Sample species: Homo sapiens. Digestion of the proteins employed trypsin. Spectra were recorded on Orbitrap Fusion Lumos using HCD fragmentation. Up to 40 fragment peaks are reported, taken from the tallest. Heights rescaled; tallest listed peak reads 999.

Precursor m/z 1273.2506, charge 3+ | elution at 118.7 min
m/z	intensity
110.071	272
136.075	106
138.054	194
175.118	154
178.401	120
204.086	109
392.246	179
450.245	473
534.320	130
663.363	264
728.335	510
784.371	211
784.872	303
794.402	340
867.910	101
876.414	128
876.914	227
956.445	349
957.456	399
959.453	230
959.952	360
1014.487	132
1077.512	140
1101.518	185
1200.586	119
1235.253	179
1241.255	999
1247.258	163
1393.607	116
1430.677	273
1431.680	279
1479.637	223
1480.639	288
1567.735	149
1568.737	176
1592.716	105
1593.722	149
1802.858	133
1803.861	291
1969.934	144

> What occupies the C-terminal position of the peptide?
That is arginine (R).

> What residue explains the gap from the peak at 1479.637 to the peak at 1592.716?
They sit 113.079 apart, and that matches leucine or isoleucine (L/I) (residue mass 113.084).

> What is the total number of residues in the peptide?
31 residues long.

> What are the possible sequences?
[+304.2071]-SAAEMYGSVTEHPSPS[+79.9663]PLLSSSFDLDYDFQR - 95%

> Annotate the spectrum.
728.335 [y5+] | 450.245 [y3+] | 957.456 [b6+] | 959.952 [b16-H3PO4++ 13C] | 956.445 [y7+] | 794.402 [b5+] | 784.872 [b12++ 13C] | 1480.639 [y12+ 13C] | 1431.680 [b11+ 13C] | 1430.677 [b11+] | 110.071 [immonium H] | 663.363 [b4+] | 959.453 [b16-H3PO4++] | 876.914 [b14++ 13C] | 1479.637 [y12+] | 784.371 [b12++] | 1101.518 [b8+] | 392.246 [b1+] | 1568.737 [b12+ 13C] | 175.118 [y1+] | 1567.735 [b12+] | 1593.722 [y28-H3PO4++] | 1802.858 [y15+] | 1014.487 [b7+] | 534.320 [b3+] | 876.414 [b14++] | 1200.586 [b9+] | 1393.607 [y24-H2O++] | 136.075 [immonium Y] | 1592.716 [y13+]